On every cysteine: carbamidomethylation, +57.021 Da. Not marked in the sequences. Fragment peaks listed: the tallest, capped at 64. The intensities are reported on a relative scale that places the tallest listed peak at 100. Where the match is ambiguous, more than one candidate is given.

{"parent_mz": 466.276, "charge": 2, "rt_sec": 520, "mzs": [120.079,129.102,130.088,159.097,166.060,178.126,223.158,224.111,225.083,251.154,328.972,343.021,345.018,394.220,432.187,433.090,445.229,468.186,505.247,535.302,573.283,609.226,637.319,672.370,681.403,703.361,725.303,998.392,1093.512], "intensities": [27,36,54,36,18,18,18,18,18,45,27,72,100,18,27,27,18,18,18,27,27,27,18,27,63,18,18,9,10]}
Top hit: LHGHQVLK
Est. probability: 98%
Chemical formula: C42H70N14O10
Share of listed intensity explained: 34%
Cleavages seen: 4 of 7
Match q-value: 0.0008
Protein match: Nucleoporin 210 like (NUP210L, G1T214)
Position in protein: 847-854
Taxon: Oryctolagus cuniculus
Order taken from the database: L1-H2, G3-H4, L7-K8
Identified fragments:
- 129.102: y(1)-H2O
- 130.088: y(1)-NH3
- 223.158: a(2)
- 251.154: b(2)
- 445.229: b(4)
- 573.283: b(5)
- 672.370: b(6)
- 681.403: y(6)

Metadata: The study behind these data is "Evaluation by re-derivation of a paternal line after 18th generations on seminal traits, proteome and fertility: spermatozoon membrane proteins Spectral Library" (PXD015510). The origin of the sample is Oryctolagus cuniculus cuniculus. Sample details: strain: paternal line R; material: spermatozoa. Protein cleavage by trypsin. Measured on TripleTOF 5600.